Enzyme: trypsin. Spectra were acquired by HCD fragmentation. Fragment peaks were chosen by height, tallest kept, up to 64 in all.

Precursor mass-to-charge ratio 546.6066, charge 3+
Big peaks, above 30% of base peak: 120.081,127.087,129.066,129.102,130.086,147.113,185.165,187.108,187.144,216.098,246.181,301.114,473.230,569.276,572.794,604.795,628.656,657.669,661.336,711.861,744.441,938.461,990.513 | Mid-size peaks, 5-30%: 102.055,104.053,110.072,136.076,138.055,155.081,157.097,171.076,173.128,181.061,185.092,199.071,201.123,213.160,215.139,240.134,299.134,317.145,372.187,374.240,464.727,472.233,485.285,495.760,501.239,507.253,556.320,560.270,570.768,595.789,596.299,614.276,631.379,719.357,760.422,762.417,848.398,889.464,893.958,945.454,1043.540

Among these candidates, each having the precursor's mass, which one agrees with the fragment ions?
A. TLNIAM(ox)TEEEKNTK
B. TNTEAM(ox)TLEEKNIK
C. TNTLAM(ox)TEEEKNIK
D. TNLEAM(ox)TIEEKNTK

C, peptide TNTLAM(ox)TEEEKNIK.

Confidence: 0.99
Interpreted peaks: [(102.055, "imm(E)"), (104.053, "imm(M)"), (129.102, "y1-18"), (130.086, "y1-17"), (147.113, "y1"), (199.071, "b2-17"), (216.098, "b2"), (299.134, "b3-18"), (317.145, "b3"), (372.187, "internal EKN"), (374.240, "y3"), (495.760, "y8^2"), (560.270, "y9-18^2"), (569.276, "y9^2"), (572.794, "y10-64^2"), (595.789, "y10-18^2"), (604.795, "y10^2"), (631.379, "y5"), (661.336, "y11^2"), (711.861, "y12^2"), (760.422, "y6"), (889.464, "y7"), (990.513, "y8")]